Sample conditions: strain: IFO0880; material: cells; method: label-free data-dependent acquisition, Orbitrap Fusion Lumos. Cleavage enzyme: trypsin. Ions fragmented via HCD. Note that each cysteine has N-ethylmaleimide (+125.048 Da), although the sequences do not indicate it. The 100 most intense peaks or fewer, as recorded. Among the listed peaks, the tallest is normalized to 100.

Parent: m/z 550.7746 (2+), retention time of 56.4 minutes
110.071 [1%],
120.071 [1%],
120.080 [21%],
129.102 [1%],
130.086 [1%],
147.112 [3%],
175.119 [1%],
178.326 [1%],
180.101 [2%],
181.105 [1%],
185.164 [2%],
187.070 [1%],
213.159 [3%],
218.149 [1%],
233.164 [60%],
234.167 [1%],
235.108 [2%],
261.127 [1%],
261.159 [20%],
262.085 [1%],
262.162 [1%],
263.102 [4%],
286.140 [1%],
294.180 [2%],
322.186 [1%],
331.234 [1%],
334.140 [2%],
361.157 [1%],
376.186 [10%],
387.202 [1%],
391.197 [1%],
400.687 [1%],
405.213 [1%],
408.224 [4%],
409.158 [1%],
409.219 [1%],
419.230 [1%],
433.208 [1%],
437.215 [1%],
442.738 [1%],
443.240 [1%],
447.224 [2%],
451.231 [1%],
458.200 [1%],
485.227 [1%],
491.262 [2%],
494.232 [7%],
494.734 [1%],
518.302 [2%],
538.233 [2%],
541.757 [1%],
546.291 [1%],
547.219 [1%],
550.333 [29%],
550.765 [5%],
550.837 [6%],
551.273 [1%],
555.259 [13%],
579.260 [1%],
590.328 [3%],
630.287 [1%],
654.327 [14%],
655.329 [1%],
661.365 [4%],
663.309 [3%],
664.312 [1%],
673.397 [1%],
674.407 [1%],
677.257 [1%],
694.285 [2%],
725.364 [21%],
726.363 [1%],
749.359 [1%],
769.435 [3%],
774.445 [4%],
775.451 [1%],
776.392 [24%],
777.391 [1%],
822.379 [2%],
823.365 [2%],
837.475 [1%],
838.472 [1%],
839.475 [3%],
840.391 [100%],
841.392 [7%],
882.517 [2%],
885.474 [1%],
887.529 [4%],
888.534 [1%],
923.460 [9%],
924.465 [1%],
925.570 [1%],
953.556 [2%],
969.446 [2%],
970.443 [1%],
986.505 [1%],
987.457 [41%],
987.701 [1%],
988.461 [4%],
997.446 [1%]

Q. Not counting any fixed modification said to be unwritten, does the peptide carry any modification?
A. Yes. The peptide carries the following: oxidation on M6.

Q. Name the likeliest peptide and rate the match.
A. IFDAVM[Oxidation]NFK
Posterior probability: 99%

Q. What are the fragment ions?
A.
y1 147.112
y2 294.180
y3 408.224
y4 555.259
y5 654.327
y6 725.364
y7 840.391
y8 987.457
y8^2+ 494.232
b2 261.159
b3 376.186
b4 447.224
b5 546.291
y1-H2O 129.102
y1-NH3 130.086
y3-NH3 391.197
y4-CH4SO 491.262
y4-NH3 538.233
y5-CH4SO 590.328
y6-CH4SO 661.365
y7-CH4SO 776.392
y7-H2O 822.379
y7-NH3 823.365
y8-CH4SO 923.460
y8-H2O 969.446
y8-H2O^2+ 485.227
a2 233.164
a4 419.230
DA internal 187.070
FD-CO internal 235.108
M[Oxidation]N internal 262.085
FD internal 263.102
DAV internal 286.140
FDA internal 334.140
FDAV internal 433.208
imm(F) 120.080
a2 M+1 234.167
b2 M+1 262.162
y8^2+ M+1 494.734
y5 M+1 655.329
y6 M+1 726.363
y7-CH4SO M+1 777.391
y7 M+1 841.392
y8-CH4SO M+1 924.465
y8-H2O M+1 970.443
y8 M+1 988.461

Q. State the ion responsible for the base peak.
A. At m/z 840.391 the ion is y7, which denotes the last 7 residues (DAVMNFK), charge 1+.

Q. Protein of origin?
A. Elongation factor 2 (AAT19DRAFT_14093, A0A2T0AAN7, Rhodotorula toruloides), residues 328 to 336; the same sequence is also encoded elsewhere (other genes: 3).

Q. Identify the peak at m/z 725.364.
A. The m/z 725.364 peak is y6, meaning the last 6 residues (AVMNFK), charge 1+.